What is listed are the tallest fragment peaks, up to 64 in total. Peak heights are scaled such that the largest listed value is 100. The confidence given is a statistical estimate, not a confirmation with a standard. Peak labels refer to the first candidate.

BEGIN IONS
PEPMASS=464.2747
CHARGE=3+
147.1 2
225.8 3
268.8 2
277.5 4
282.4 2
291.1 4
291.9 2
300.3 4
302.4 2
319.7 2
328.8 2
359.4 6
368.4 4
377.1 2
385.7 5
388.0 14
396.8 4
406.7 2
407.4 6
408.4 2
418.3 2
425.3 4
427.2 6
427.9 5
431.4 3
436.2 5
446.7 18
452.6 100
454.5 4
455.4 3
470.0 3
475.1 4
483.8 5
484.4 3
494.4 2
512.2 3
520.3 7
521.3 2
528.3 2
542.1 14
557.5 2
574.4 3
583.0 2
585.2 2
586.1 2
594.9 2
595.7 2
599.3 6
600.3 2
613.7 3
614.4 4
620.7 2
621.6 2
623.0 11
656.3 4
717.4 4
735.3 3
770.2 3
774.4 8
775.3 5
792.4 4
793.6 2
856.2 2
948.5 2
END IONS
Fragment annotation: y(1) (147.1) | y(4) (520.3) | y(6)²⁺ (368.4) | y(7) (792.4) | y(7)²⁺ (396.8) | b(4) (425.3) | b(6) (599.3) | b(6)²⁺ (300.3) | b(7) (656.3) | b(8)²⁺ (385.7) | b(9)²⁺ (436.2) | y(6)-H2O (717.4) | y(7)-H2O²⁺ (388.0) | b(12)²⁺ or y(12)-H2O²⁺ (623.0) | y(4)+i (521.3) | b(6)+i (600.3) | y(7)+i (793.6)
Peptide matches: {"KPAQSSGNTIFIK": "secure"}
Mods: none | Monoisotopic mass: 1389.7616 Da | Share of listed intensity explained: 24% | Bonds covered: 6 of 12 | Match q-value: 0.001 | Observed mass: 1389.802 Da

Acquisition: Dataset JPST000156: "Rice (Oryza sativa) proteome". The sample under study is from Oryza sativa. Conditions of this sample: material: undifferentiated cultured cells; extract: tryptic digest; fraction: SCX fraction 5. Protease: trypsin. Instrument = LTQ Orbitrap. Fragment tolerance: 0.5 m/z.